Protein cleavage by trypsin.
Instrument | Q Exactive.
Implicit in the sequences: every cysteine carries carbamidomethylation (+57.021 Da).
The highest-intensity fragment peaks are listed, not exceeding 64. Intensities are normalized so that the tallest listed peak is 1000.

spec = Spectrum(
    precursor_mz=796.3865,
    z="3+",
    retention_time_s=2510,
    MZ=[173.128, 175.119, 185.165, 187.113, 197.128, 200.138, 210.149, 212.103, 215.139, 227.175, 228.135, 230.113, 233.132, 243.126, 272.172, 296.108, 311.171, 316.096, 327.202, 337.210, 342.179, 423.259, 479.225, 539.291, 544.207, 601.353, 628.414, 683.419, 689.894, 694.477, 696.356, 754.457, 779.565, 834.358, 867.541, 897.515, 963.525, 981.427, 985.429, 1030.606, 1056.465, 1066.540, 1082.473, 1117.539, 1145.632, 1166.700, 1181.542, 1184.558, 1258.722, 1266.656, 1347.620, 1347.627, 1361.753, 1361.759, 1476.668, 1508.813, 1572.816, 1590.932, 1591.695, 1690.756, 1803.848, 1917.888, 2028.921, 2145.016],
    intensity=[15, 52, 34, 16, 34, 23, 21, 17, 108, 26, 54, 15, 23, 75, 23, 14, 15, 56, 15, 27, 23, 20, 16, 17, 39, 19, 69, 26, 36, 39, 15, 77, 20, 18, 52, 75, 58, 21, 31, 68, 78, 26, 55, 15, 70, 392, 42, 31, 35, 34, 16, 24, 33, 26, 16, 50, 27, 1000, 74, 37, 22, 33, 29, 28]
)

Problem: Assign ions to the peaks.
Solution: y3 = 423.259, y6 = 696.356, y8 = 985.429, y9 = 1056.465, y10 = 1184.558, y11 = 1347.627, y12 = 1476.668, y13 = 1591.695, y14 = 1690.756, y15 = 1803.848, y16 = 1917.888, y18 = 2145.016, y17-NH3 = 2028.921, a2 = 215.139

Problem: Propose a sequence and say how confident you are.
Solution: EIVQNLVDEYKACESADYIK
Match confidence: firm
Other candidates: none
Probably mixed in: VIPDIRPGDVIQLR [z=2] - y1 = 175.119, y5 = 628.414, y8 = 897.515, b9 = 963.525, y10 = 1166.700